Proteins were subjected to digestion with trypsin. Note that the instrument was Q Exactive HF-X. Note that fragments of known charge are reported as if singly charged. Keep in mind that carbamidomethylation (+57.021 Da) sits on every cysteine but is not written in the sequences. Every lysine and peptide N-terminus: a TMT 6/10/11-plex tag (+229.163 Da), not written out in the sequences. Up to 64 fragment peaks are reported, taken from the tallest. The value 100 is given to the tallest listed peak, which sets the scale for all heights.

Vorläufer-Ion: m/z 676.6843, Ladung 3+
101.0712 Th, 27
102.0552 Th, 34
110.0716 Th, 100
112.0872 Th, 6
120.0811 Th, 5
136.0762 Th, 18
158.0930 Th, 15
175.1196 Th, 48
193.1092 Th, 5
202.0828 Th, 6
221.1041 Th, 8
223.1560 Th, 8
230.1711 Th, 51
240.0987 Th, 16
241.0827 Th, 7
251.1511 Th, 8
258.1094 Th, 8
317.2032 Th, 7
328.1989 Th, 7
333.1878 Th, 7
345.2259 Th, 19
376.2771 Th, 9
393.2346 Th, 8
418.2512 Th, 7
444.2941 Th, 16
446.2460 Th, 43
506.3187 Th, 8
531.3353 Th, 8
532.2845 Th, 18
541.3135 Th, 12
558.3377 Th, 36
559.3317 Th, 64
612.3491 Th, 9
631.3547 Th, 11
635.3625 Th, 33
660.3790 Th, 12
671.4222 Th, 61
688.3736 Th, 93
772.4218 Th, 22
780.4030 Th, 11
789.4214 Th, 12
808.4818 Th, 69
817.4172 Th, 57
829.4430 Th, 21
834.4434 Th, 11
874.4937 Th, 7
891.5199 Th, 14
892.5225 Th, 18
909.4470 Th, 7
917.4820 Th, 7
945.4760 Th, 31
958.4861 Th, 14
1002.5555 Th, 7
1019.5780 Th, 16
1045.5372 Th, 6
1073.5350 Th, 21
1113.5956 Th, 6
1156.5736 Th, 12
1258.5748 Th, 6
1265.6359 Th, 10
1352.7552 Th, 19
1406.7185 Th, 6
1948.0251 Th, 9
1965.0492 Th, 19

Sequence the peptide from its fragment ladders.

Precursor record: m/z 676.6843 | charge 3+ | neutral mass 2027.031 Da.

y ladder as read from the C-terminus, with water plus a proton (19.018) as the base:
y1 175.1196: +156.1018 = R
y3 345.2259: +170.1063 = maybe A + V, or G + L/I; order not shown
y4 444.2941: +99.0682 = V
y5 558.3377: +114.0436 = N
y6 671.4222: +113.0845 = L/I
y7 808.4818: +137.0596 = H
Last y ion to MH+: 1219.56 = unidentified residues

b series, reading in from the N-terminus, initial value a proton (1.007):
b1 317.2032: +316.1959 = S with the terminal +229.16
b2 446.2460: +129.0428 = E
b3 559.3317: +113.0857 = L/I
b4 688.3736: +129.0419 = E
b5 817.4172: +129.0436 = E
b6 945.4760: +128.0588 = Q
b7 1073.5350: +128.0590 = Q

Joining the ladders at b 1073.5350 and y 808.4818: 147.03 = M(+15.99)

Together the steps give SELEEQQM[Oxidation]HLNV[gap 170.1063]R, with each open stretch written as its mass. I and L are not distinguished.

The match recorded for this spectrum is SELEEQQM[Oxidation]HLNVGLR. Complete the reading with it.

170.1063 = GL (calculated 170.106)
The peptide's calculated mass is 2027.031 Da.

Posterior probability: 99%
Fragment matches:
ion	m/z
immonium Q	101.0712
immonium E	102.0552
immonium H	110.0716
immonium R-NH3	112.0872
y1-NH3	158.0930
y1	175.1196
int. HL-CO	223.1560
tag ion	230.1711
int. EQ-H2O	240.0987
int. HL	251.1511
int. EQ	258.1094
b1	317.2032
y3-NH3	328.1989
y3	345.2259
a2	418.2512
y4	444.2941
b2	446.2460
a3	531.3353
y5	558.3377
b3	559.3317
a4	660.3790
y6	671.4222
b4	688.3736
a5	789.4214
y7	808.4818
b5	817.4172
y8-CH4SO	891.5199
a6	917.4820
b6	945.4760
y9-CH4SO	1019.5780
a7	1045.5372
b7	1073.5350
b8-CH4SO	1156.5736
b10-CH4SO	1406.7185